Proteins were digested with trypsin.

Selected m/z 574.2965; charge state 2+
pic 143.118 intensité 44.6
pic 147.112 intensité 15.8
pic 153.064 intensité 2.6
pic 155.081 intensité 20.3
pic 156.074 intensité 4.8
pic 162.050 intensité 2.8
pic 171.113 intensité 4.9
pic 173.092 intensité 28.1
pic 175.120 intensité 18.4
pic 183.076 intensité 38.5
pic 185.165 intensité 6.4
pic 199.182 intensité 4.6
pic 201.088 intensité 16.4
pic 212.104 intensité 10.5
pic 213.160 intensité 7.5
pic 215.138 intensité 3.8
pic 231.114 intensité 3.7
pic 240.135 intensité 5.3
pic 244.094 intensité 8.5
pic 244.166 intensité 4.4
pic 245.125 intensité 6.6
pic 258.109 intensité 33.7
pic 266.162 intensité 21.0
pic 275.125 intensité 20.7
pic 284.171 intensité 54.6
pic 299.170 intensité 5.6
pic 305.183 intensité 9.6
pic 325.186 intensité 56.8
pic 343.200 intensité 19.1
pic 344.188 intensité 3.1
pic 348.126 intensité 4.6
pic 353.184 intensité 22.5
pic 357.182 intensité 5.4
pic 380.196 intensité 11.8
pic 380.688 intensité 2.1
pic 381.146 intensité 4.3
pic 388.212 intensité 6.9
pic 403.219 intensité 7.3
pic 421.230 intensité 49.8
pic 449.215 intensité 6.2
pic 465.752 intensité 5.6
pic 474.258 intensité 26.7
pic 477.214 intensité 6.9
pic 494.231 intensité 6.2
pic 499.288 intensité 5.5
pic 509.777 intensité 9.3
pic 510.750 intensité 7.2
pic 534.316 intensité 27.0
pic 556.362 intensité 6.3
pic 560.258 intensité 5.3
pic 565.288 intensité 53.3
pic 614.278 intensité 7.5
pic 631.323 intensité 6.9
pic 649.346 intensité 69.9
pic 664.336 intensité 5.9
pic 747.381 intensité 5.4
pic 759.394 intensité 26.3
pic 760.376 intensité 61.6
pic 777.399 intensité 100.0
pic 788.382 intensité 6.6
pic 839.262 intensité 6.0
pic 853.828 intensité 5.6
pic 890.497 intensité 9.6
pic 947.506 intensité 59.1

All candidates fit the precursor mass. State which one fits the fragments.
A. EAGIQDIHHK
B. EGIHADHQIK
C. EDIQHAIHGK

The answer is A, EAGIQDIHHK.

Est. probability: 0.99
Fragment annotation: 143.118 int. GI-28 | 147.112 y1 | 171.113 int. GI | 173.092 a2 | 183.076 b2-18 | 201.088 b2 | 244.094 int. QD | 258.109 b3 | 266.162 y2-18 | 275.125 int. HH | 284.171 y2 | 299.170 int. GIQ | 353.184 b4-18 | 380.196 y6-18(2+) | 380.688 y6-17(2+) | 388.212 int. IHH | 403.219 y3-18 | 421.230 y3 | 465.752 y8-17(2+) | 474.258 y8(2+) | 509.777 y9(2+) | 534.316 y4 | 565.288 precursor-18(2+) | 614.278 b6 | 631.323 y5-18 | 649.346 y5 | 759.394 y6-18 | 760.376 y6-17 | 777.399 y6 | 890.497 y7 | 947.506 y8